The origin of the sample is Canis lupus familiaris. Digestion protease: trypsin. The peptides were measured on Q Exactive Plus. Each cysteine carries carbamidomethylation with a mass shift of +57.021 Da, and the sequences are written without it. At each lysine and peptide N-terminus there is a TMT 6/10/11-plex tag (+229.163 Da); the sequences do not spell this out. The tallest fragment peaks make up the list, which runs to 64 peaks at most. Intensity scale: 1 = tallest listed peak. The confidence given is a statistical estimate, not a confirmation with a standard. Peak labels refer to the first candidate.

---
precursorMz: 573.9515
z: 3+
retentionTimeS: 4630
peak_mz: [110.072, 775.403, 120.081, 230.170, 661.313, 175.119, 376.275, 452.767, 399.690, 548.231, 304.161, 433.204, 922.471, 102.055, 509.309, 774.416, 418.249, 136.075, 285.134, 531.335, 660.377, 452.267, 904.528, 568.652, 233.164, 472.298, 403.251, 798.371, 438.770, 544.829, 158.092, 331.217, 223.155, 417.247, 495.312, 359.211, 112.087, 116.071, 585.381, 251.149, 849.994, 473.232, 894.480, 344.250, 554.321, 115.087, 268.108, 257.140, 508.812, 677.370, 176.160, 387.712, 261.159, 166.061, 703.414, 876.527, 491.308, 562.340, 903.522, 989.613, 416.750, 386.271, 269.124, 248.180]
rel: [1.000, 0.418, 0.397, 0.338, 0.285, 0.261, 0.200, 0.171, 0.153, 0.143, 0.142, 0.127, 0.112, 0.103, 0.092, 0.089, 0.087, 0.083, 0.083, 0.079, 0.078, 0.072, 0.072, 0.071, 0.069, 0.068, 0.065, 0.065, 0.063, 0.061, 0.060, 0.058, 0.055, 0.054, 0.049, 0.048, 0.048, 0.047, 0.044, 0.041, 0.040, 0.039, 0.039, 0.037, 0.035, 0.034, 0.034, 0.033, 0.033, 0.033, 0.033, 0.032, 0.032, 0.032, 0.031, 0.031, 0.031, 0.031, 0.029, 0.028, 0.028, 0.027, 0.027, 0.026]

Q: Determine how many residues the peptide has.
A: Its length is 12 residues.

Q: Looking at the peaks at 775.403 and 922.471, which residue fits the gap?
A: Peak-to-peak difference 147.068; matches phenylalanine (F), residue mass 147.068.

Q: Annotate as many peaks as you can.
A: 175.119 = y(1) +R, 304.161 = y(2) +E, 433.204 = y(3) +E, 548.231 = y(4) +D, 661.313 = y(5) +L, 798.371 = y(6) +H, 399.690 = y(6)++, 331.217 = b(1) +T, 418.249 = b(2) +S, 531.335 = b(3) +L, 660.377 = b(4) +E, 775.403 = b(5) +D, 922.471 = b(6) +F, 158.092 = y(1)-NH3, 894.480 = a(6), 223.155 = int(HL-CO), 251.149 = int(HL), 257.140 = int(FH-CO), 285.134 = int(FH), 102.055 = Imm-E, 110.072 = Imm-H, 112.087 = Imm-R-NH3, 120.081 = Imm-F, 230.170 = cleaved tag

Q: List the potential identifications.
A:
1. TSLEDFHLDEER, secure

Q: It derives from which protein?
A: Serpin family F member 1 (SERPINF1, A0A8C0PWC9), residues 226 to 237.